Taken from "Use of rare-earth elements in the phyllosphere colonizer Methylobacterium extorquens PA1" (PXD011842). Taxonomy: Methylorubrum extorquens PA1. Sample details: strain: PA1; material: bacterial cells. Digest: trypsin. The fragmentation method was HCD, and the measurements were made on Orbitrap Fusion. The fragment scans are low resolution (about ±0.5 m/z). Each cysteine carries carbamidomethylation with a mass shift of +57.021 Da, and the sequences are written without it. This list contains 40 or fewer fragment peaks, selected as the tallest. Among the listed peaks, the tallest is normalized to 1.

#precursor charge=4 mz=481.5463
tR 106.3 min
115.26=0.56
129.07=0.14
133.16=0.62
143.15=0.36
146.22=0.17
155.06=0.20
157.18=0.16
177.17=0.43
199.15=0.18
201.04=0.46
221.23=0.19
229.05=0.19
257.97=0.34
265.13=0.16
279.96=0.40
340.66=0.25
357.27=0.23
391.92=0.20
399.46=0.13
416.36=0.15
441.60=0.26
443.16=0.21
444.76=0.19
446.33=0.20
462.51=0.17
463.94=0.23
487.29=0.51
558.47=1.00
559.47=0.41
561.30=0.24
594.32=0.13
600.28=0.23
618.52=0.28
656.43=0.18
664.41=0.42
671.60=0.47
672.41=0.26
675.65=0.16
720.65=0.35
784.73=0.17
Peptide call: AADILIKDLDALLAALKR
Confidence in the match: 99%
Alternatives: none in contention
Theoretical neutral mass: 1922.1564 Da; Bonds covered: 10 of 17; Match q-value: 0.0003; Measured neutral mass: 1922.156 Da
Ions assigned: 558.47 is y5, 115.26 is a2, 487.29 is y4, 671.60 is y6, 559.47 is y5 13C, 279.96 is y5²⁺, 143.15 is b2, 720.65 is y13²⁺, 257.97 is b3, 672.41 is y6 13C, 600.28 is y11²⁺, 443.16 is y12³⁺, 784.73 is y7, 157.18 is y1-H2O, 416.36 is y3